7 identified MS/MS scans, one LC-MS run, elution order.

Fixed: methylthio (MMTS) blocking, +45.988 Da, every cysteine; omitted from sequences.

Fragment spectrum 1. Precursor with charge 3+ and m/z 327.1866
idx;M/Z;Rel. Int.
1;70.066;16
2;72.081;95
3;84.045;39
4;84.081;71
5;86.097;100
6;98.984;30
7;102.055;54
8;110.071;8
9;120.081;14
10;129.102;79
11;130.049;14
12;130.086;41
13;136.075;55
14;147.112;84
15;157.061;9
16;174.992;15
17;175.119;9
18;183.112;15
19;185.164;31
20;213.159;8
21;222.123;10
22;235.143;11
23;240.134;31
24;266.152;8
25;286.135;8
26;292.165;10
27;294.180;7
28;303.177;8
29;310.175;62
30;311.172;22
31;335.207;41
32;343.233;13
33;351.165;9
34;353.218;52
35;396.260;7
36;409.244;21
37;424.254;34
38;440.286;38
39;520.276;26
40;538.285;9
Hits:
  EKLAEVYK | secure, 99%
Molecular formula: C45H74N10O14 | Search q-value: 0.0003 | Residues the ladder does not order: E1-A4
Fragment ions: y1 = 147.11, y2 = 310.18, y3 = 409.24, y4 = 538.29, y1-H2O = 129.10, y1-NH3 = 130.09, y2-H2O = 292.17, y4-H2O = 520.28, b2-H2O = 240.13, b3-H2O = 353.22, b4-H2O = 424.25, a1 = 102.06, a3 = 343.23, immonium V = 72.08, immonium E-H2O = 84.05, immonium K-NH3 = 84.08, immonium L/I = 86.10, immonium Y = 136.08

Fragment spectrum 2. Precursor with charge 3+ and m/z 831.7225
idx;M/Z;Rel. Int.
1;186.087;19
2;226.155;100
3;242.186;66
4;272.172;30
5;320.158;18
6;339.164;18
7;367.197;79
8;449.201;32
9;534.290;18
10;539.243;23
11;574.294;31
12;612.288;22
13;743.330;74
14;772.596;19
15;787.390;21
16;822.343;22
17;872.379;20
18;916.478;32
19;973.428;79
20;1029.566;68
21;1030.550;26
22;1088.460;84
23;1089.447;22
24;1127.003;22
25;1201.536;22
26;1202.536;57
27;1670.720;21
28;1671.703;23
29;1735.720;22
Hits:
  LKYEPKPDSSM[Oxidation]LDTEGFGDGYK | probable, 90%
Molecular formula: C110H165N25O39S | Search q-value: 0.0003 | Residues the ladder does not order: L1-K2, Y3-E4, P5-M11, G16-F17, G18-D19, G20-K22
Fragment ions: y3 = 367.20, y5 = 539.24, y7 = 743.33, y8 = 872.38, y9 = 973.43, y10 = 1088.46, y11 = 1201.54, b2 = 242.19, b4 = 534.29, y16-CH4SO = 1670.72, int(PK) = 226.16

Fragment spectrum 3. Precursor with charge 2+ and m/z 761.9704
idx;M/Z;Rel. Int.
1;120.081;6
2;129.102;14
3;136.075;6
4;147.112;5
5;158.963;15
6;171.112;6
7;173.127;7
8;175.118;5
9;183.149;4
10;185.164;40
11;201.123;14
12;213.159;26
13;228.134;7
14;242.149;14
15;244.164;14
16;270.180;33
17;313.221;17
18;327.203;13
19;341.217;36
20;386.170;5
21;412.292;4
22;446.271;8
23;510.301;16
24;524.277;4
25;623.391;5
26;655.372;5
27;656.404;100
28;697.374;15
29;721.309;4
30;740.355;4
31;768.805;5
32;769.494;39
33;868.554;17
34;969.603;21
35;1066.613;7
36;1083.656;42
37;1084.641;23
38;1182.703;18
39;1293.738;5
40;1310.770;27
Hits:
  VIGAVNTVIPLGNKK | secure, 99%
Molecular formula: C69H123N19O19 | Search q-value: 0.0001 | Residues the ladder does not order: V1-I2, P10-L11, G12-K14
Fragment ions: y1 = 147.11, y4 = 446.27, y6 = 656.40, y7 = 769.49, y8 = 868.55, y9 = 969.60, y10 = 1083.66, y11 = 1182.70, y13 = 1310.77, b2 = 213.16, b3 = 270.18, b4 = 341.22, b7 = 655.37, y1-H2O = 129.10, y10-NH3 = 1066.61, y13-NH3 = 1293.74, a2 = 185.16, a4 = 313.22, int(IG) = 171.11, int(TV-CO) = 173.13, int(TV) = 201.12, int(GAV) = 228.13, int(IGA) = 242.15, int(PLGNK) = 510.30

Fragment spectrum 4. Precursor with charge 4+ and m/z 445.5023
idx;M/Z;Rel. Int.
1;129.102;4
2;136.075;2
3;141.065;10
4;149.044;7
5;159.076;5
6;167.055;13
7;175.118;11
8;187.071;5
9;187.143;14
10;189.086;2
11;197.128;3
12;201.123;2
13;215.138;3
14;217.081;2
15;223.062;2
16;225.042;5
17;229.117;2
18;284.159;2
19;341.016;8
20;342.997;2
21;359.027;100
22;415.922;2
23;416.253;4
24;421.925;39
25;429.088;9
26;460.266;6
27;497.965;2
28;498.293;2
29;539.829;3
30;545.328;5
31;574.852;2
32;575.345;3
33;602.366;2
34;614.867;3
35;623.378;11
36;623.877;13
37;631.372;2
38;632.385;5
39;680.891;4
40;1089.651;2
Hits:
  ADTLDPALLRPGRLDR | probable, 90%
Molecular formula: C76H131N25O24 | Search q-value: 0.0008 | Residues the ladder does not order: A1-D2, P6-D15
Fragment ions: y1 = 175.12, y11(2+) = 632.39, y11(3+) = 421.93, y12(3+) = 460.27, y13(3+) = 497.97, b2 = 187.07, y9-NH3(2+) = 539.83, y10-H2O(2+) = 574.85, y10-NH3(2+) = 575.35, y11-H2O(2+) = 623.38, y11-NH3(2+) = 623.88, y12-H2O(2+) = 680.89, a2 = 159.08

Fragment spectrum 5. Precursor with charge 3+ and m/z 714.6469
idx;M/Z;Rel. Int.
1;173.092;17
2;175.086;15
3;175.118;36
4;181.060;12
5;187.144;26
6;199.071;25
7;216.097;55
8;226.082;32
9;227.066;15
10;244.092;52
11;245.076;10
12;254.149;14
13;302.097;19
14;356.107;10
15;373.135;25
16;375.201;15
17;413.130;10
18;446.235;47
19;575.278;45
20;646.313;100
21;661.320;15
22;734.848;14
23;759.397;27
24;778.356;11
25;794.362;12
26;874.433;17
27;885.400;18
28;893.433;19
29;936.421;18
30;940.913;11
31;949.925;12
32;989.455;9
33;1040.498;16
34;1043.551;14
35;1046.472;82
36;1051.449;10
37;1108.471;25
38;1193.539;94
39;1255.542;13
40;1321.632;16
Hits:
  NEEGEDFKFGDDIAEAAER | secure, 99%
Molecular formula: C90H132N24O37 | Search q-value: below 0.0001 | Residues the ladder does not order: N1-E2, G4-D6, A17-E18
Fragment ions: y1 = 175.12, y3 = 375.20, y4 = 446.24, y5 = 575.28, y6 = 646.31, y7 = 759.40, y9 = 989.46, y10 = 1046.47, y11 = 1193.54, y12 = 1321.63, y12(2+) = 661.32, y13(2+) = 734.85, y16(2+) = 885.40, y17(2+) = 949.93, b2 = 244.09, b3 = 373.14, y17-H2O(2+) = 940.91, b2-H2O = 226.08, b2-NH3 = 227.07, b3-NH3 = 356.11, b4-NH3 = 413.13, a2 = 216.10, int(ED) = 245.08, int(GED) = 302.10

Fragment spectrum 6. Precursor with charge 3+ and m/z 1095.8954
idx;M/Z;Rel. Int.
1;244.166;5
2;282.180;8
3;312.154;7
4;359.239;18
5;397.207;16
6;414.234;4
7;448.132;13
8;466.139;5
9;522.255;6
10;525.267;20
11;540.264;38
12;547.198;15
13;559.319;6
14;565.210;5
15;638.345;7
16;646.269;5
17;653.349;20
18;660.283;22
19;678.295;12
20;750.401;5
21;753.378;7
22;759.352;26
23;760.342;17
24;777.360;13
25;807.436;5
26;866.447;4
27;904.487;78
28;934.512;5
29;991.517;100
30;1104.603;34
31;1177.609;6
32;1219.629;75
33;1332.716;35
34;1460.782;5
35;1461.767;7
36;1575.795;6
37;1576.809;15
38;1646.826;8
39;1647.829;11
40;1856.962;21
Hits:
  IVCTNTVPVDLDLPIADQIDISPTFAEAIR | probable, 90%
Molecular formula: C145H237N35O47S2 | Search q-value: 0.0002 | Residues the ladder does not order: I1-T6, P8-L13, P14-I15, T24-F25, A26-E27, A28-R30
Fragment ions: y3 = 359.24, y5 = 559.32, y7 = 807.44, y8 = 904.49, y9 = 991.52, y10 = 1104.60, y11 = 1219.63, y12 = 1332.72, y13 = 1460.78, y14 = 1575.80, y15 = 1646.83, y17 = 1856.96, b6 = 678.30, b7 = 777.36, b6-H2O = 660.28, b7-H2O = 759.35, b7-NH3 = 760.34, int(PIA) = 282.18, int(PVD) = 312.15, int(PIAD) = 397.21, int(CTNT) = 466.14, int(PIADQ) = 525.27, int(PVDLD) = 540.26, int(PIADQI) = 638.35, int(PVDLDL) = 653.35, y15+i = 1647.83

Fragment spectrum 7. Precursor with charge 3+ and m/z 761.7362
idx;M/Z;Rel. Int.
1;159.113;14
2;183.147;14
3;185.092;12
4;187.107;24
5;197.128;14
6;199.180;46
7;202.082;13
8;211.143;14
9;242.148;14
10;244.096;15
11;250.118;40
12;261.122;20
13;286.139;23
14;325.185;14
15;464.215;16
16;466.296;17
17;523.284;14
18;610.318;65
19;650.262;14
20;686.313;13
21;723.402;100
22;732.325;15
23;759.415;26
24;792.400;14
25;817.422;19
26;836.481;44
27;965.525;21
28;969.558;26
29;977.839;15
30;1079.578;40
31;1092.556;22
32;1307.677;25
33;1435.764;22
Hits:
  VSNYDGLVKDINEILSNYVK | secure, 99%
Molecular formula: C102H163N25O34 | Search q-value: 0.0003 | Residues the ladder does not order: N3-Y4, D5-V8, D10-I11, N17-K20
Fragment ions: y4 = 523.28, y5 = 610.32, y6 = 723.40, y7 = 836.48, y8 = 965.53, y9 = 1079.58, y11 = 1307.68, y12 = 1435.76, y19(2+) = 1092.56, b2 = 187.11, b4 = 464.22, y13-NH3(2+) = 759.42, b7-NH3 = 732.33, a2 = 159.11, int(SN) = 202.08, int(DGL) = 286.14

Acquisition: In terms of species, the sample is from Saccharomyces cerevisiae. Sample details: material: whole cell lysate, affinity pulldown eluate; medium: YPD; time: mid-exponential phase. Protein cleavage by trypsin. The instrument used was Q Exactive.